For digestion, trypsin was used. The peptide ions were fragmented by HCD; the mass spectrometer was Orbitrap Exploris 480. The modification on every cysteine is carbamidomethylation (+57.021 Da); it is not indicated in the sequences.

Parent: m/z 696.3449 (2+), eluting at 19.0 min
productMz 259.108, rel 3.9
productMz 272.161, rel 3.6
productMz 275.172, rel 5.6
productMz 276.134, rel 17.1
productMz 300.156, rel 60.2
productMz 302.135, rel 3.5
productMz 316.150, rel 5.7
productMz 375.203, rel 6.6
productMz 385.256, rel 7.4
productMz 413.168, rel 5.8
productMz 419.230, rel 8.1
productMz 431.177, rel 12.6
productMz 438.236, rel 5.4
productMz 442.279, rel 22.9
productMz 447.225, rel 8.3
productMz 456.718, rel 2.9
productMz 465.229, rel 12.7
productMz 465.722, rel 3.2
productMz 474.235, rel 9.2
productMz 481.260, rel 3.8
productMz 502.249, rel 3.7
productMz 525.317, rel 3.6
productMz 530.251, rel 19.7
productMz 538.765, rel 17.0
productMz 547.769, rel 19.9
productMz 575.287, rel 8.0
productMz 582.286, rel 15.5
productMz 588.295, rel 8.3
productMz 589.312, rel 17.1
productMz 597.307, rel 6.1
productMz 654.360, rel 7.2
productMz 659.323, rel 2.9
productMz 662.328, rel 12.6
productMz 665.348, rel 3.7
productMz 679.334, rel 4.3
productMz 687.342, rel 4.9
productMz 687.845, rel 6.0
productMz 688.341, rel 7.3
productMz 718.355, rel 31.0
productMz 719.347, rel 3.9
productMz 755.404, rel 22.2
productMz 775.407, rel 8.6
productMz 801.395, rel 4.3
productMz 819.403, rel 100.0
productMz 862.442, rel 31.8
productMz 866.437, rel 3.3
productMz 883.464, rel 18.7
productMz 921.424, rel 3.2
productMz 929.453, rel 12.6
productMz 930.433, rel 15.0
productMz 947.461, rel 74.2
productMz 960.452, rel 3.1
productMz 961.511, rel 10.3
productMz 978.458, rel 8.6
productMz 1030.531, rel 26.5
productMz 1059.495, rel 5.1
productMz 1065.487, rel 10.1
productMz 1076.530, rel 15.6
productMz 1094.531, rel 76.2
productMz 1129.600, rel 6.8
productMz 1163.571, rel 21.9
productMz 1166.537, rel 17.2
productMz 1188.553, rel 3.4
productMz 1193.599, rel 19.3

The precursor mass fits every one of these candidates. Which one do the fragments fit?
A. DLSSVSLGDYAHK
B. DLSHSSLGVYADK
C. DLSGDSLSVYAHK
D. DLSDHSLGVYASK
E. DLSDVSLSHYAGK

E.

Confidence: 0.99
Assignments:
275.172 y3+
302.135 internal-SDV
316.150 b3+
413.168 b4-H2O+
431.177 b4+
438.236 y4+
481.260 y9++
502.249 a5+
530.251 b5+
538.765 y10++
575.287 y5+
582.286 y11++
662.328 y6+
687.342 p-H2O++
687.845 p-H2O++ 13C
688.341 p-H2O++ 13C2
775.407 y7+
862.442 y8+
961.511 y9+
1059.495 y10-NH3+
1076.530 y10+
1163.571 y11+
1188.553 b11+
Probable co-eluting peptide: AEVFQTEM[Oxidation]GPLR, 2+, precursor 697.34. Ions: b3+ 300.156, y3+ 385.256, y4+ 442.279, b4+ 447.225, y5+ 589.312, y6+ 718.355, y7+ 819.403, y8+ 947.461, y9+ 1094.531, y10+ 1193.599